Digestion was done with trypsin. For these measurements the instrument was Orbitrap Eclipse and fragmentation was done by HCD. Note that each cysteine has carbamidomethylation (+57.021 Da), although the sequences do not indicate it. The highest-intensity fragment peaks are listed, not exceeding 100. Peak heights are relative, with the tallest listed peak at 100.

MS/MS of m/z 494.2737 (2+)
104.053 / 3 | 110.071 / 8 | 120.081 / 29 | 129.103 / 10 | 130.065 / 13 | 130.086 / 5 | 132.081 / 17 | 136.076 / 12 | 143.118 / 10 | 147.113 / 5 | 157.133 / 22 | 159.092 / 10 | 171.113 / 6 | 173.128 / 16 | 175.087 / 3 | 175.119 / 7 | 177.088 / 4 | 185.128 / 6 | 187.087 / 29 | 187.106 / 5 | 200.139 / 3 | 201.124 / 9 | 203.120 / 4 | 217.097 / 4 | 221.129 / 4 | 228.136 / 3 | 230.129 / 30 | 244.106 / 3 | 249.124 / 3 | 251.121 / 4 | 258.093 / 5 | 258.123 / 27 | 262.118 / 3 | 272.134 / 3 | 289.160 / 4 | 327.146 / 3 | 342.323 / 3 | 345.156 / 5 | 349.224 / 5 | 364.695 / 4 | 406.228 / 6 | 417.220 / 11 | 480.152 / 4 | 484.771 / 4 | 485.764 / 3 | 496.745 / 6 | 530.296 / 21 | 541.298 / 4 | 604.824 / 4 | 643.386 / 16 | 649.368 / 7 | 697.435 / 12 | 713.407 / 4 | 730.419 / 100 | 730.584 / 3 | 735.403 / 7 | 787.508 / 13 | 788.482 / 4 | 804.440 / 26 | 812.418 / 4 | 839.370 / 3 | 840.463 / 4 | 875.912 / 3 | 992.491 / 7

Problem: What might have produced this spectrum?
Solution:
* AWSLLQNR: fairly confident, 90%

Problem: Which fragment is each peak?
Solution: imm(W) (159.09); y1 (175.12); a2 (230.13); b2 (258.12); y2-NH3 (272.13); y2 (289.16); b3-H2O (327.15); b3 (345.16); y3 (417.22); parent-NH3++ (485.76); y4 (530.30); y5 (643.39); y6 (730.42)

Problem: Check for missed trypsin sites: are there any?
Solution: Zero missed sites.